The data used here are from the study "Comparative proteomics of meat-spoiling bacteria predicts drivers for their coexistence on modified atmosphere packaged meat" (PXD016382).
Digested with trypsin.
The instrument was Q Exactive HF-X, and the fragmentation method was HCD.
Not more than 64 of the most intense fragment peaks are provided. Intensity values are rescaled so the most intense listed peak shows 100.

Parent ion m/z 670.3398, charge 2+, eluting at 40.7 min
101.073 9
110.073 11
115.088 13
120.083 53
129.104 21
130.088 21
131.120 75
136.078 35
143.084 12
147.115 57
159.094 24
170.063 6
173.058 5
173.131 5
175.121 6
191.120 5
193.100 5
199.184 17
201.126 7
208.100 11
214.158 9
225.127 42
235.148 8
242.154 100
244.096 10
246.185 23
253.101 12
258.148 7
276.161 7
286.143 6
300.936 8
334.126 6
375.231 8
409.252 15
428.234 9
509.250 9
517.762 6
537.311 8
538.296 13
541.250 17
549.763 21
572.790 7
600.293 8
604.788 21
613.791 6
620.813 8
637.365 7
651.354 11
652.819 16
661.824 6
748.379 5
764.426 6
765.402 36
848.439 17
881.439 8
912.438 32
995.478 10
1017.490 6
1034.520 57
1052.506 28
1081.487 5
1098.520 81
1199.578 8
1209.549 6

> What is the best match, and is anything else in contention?
LQWM(ox)NNQYVK
Certainty: 99%

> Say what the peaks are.
b2 242.154, y8 1098.520, y1 147.115, y8-CH4SO 1034.520, b2-NH3 225.127, y6 765.402, Y immonium 136.078, y7 912.438, W immonium 159.094, y2 246.185, y1-H2O 129.104, y1-NH3 130.088, y8^2 549.763, y8-NH3^2 541.250, y7-CH4SO 848.439, y3 409.252, y5 651.354, b3 428.234, a2 214.158, Q immonium 101.073, y4 537.311, internal-WM(ox) 334.126, prec-NH3^2 661.824, y8-CH4SO^2 517.762, y9^2 613.791, y9-NH3 1209.549, y6-NH3 748.379, y8-NH3 1081.487
Probable second peptide in the scan: AAFGNDEVYVEK, charge 2, m/z 671.33; its peaks: b2 143.084, y2 276.161, y3 375.231, y4 538.296, y5 637.365, y7 881.439, y8 995.478, y9 1052.506, y10 1199.578